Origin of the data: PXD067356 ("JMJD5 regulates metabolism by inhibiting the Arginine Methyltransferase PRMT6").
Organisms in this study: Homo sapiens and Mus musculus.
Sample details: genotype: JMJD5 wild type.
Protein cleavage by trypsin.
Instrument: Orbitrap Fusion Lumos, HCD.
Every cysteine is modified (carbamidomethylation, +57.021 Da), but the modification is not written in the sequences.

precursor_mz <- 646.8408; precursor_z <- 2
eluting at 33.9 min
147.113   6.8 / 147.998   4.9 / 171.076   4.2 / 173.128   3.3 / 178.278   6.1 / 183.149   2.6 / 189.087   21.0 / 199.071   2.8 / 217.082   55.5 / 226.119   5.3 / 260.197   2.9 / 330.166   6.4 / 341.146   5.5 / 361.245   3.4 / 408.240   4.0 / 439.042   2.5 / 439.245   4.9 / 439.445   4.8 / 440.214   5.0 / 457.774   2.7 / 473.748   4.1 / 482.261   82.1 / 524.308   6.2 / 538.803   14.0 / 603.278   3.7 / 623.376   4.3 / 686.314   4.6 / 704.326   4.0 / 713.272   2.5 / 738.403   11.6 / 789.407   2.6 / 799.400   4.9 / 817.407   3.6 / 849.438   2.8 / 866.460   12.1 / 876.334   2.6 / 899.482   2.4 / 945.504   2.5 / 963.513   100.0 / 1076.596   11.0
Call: SELPQDVYTIK
Probability: 99%
Runners-up: none found
Molecular formula: C58H93N13O20
Precursor error: +0.8 ppm
Bond coverage: 9 of 10
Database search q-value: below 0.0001
Precursor neutral mass: 1291.667 Da
Marked peaks:
ion	m/z
y1	147.113
y2	260.197
y3	361.245
y4	524.308
y5	623.376
y6	738.403
y7	866.460
y8	963.513
y8²⁺	482.261
y9	1076.596
y9²⁺	538.803
b2	217.082
b3	330.166
y7-NH3	849.438
y8-H2O	945.504
y8-NH3²⁺	473.748
b2-H2O	199.071
a2	189.087
PQ internal	226.119
PQD internal	341.146
PQDV internal	440.214
PQDVY internal	603.278
PQDVYT internal	704.326